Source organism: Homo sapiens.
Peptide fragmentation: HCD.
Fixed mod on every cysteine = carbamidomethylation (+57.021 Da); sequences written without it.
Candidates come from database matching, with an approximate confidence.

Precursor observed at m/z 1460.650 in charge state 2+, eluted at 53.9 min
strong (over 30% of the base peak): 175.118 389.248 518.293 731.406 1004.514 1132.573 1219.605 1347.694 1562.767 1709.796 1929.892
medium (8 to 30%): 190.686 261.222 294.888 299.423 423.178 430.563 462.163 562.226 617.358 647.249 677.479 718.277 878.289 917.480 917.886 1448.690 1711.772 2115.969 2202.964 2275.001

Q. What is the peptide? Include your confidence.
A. MSDQNAASWGYFNTQSQSWNVETLR (confidence 99%)

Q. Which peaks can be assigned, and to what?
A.
175.118 y1
389.248 y3
462.163 b4
518.293 y4
617.358 y5
647.249 b6
718.277 b7
731.406 y6
917.480 y7
1004.514 y8
1132.573 y9
1219.605 y10
1448.690 y12
1562.767 y13
1709.796 y14
1929.892 y16
2115.969 y17